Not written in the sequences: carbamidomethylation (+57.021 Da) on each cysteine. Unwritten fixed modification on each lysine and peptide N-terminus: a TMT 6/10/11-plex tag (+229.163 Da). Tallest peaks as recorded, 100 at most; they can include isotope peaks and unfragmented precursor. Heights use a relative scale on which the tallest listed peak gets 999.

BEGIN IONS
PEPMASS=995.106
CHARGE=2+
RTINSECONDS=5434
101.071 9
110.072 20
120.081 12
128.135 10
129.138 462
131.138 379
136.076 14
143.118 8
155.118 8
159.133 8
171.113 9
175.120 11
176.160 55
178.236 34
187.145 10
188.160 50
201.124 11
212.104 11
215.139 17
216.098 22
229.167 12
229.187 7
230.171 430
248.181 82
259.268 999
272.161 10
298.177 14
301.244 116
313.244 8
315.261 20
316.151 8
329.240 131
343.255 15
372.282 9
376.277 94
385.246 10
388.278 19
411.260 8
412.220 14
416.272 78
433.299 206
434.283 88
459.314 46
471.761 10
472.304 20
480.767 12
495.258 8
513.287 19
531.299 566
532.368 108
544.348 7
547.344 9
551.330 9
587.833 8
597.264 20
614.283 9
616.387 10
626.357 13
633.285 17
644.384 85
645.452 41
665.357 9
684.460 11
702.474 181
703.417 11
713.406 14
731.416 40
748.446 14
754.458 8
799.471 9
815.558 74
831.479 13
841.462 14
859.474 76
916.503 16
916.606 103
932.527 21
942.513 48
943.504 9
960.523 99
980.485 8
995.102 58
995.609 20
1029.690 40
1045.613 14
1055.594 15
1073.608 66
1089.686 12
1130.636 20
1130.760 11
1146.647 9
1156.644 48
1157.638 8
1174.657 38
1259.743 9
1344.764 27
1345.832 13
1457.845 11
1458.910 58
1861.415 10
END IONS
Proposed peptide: VSN[Deamidated]LSQTITIGLVGK [99%]
Formula: C83[13C]8H159N19[15N]2O27
Calculated monoisotopic mass: 1988.1923 Da
Share of listed intensity explained: 69%
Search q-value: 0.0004
Observed mass: 1988.197 Da
Fragment matches:
Imm-Q	101.071
reporter	128.135
reporter	129.138
reporter	131.138
int IG-28	143.118
int IG	171.113
int TI-28	187.145
int LS	201.124
int TI	215.139
int SQ	216.098
cleaved tag	230.171
int TIG	272.161
a1	301.244
int SN[Deamidated]L	316.151
b1	329.240
y1	376.277
int ITIG	385.246
a2	388.278
b2	416.272
y2	433.299
b3-18	513.287
b3	531.299
y3	532.368
a4	616.387
b4	644.384
y4	645.452
y5	702.474
a5	703.417
b5-18	713.406
b5	731.416
y6	815.558
a6	831.479
b6-18	841.462
b6	859.474
y7	916.606
a7	932.527
b7-18	942.513
b7-17	943.504
b7	960.523
precursor^2	995.102
precursor^2+i	995.609
y8	1029.690
a8	1045.613
b8-18	1055.594
b8	1073.608
b9-18	1156.644
b9-18+i	1157.638
b9	1174.657
b11	1344.764
y11	1345.832
b12	1457.845
y12	1458.910

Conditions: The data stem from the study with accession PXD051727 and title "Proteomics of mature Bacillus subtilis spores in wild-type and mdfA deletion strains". The sample derives from Bacillus subtilis PY79. Conditions of this sample: strain: PY79; material: mature spores; extract: high pH reversed-phase peptide fraction; fraction: 7. Protein digestion was performed with trypsin. Measured on Orbitrap Fusion.